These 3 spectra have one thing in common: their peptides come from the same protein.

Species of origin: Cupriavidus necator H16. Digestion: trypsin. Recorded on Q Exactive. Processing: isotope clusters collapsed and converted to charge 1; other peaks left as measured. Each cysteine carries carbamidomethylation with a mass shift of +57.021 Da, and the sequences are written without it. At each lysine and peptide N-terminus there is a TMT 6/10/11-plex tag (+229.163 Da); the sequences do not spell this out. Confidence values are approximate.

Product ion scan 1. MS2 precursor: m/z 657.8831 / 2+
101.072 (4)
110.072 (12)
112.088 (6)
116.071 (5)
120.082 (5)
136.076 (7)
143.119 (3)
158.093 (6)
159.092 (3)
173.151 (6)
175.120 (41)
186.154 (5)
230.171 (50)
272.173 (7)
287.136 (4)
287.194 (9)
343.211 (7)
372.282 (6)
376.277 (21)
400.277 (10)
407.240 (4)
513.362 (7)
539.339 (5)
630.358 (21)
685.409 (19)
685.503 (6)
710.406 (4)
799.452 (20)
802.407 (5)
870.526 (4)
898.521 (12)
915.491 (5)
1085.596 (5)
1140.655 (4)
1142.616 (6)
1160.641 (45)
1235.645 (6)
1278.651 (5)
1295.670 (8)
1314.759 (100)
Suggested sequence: GLLGDNVIER (99%)
Fragment assignments: 1314.759: prec, 230.171: intact tag, 175.120: y(1), 630.358: y(5), 799.452: b(6), 685.409: b(5), 898.521: b(7), 400.277: b(2), 287.194: b(1), 513.362: b(3), 372.282: a(2), 158.093: y(1)-NH3, 112.088: immonium R-NH3, 915.491: y(8), 802.407: y(7), 870.526: a(7), 287.136: y(2)-NH3, 1140.655: b(9)

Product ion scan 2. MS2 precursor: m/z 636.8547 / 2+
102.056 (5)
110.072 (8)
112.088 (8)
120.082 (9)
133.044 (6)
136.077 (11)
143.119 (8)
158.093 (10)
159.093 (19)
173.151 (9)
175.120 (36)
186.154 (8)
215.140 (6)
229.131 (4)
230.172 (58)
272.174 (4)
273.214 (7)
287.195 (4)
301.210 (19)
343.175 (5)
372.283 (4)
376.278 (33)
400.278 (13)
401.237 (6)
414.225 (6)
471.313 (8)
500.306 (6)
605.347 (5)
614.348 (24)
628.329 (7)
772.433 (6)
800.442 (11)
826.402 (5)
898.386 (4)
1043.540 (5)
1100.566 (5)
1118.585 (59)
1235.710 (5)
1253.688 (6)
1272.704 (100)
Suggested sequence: GNVNWINAR (99%)
Fragment assignments: 1272.704: prec, 230.172: intact tag, 175.120: y(1), 614.348: b(4), 159.093: immonium W, 158.093: y(1)-NH3, 112.088: immonium R-NH3, 401.237: b(2), 500.306: b(3), 343.175: y(3)-NH3, 287.195: b(1), 229.131: y(2)-NH3

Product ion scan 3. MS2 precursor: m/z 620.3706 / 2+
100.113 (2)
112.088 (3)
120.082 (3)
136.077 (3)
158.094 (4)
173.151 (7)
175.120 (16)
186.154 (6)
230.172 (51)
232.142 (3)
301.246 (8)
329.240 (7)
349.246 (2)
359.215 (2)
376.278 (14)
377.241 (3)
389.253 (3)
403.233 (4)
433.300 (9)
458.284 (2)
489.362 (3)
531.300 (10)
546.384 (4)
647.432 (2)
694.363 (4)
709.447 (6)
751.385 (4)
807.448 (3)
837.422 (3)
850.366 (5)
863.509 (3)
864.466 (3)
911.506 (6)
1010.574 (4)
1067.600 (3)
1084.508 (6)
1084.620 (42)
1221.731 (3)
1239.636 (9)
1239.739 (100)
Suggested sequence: VSDYIGK (98%)
Fragment assignments: 1239.739: prec, 230.172: intact tag, 376.278: y(1), 531.300: b(3), 433.300: y(2), 301.246: a(1), 329.240: b(1), 911.506: y(6), 709.447: y(4), 694.363: b(4), 546.384: y(3), 864.466: b(6), 136.077: immonium Y, 807.448: b(5)

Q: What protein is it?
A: Glutamate synthase [NADPH] large chain (gltB1, Q0K672).